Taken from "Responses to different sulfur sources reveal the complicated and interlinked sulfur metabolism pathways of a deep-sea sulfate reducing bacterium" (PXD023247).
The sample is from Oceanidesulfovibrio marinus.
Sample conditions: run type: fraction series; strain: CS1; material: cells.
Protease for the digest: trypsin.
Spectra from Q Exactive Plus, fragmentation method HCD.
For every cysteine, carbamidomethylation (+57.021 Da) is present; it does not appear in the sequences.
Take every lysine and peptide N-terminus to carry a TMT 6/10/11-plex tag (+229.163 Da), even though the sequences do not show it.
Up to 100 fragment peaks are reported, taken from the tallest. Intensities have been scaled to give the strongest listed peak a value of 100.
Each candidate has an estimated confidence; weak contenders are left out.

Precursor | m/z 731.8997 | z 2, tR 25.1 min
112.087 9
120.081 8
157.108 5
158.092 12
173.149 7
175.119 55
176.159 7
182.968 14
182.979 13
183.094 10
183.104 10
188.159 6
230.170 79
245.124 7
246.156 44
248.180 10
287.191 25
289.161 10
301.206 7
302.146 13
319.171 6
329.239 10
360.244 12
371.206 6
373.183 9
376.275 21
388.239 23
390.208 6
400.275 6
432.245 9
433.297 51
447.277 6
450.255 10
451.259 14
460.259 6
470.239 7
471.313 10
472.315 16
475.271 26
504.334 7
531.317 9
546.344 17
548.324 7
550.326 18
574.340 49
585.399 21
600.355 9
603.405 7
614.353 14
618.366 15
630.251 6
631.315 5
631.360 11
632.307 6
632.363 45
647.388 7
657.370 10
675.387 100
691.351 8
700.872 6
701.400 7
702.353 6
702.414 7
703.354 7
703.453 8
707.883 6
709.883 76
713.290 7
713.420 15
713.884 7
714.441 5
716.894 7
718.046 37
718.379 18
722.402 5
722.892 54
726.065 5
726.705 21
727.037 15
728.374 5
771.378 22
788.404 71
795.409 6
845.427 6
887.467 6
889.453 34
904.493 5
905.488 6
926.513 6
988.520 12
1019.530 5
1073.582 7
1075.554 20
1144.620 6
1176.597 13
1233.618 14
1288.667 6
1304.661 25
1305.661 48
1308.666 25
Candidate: GTSVTPPGFAGSR
Estimated probability: 0.99
PTMs: only the fixed ones | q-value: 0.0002 | Source protein: Multifunctional fusion protein (nuoB, A0ABX6NNN2) | Organism: Oceanidesulfovibrio marinus | Neutral mass: 1461.785 Da
Peaks accounted for:
112.087  R-17 immonium
120.081  F immonium
157.108  y1-18
158.092  y1-17
175.119  y1
230.170  cleaved tag
245.124  y2-17
287.191  b1
302.146  y3-17
319.171  y3
360.244  a2
373.183  y4-17
388.239  b2
390.208  y4
447.277  a3
470.239  int. PPGFA
475.271  b3
546.344  a4
574.340  b4
647.388  a5
657.370  b5-18
675.387  b5
691.351  y7
722.892  precursor-18(2+)
771.378  y8-17
788.404  y8
889.453  y9
926.513  b8
988.520  y10
1073.582  b9
1075.554  y11
1144.620  b10
1176.597  y12
1288.667  b12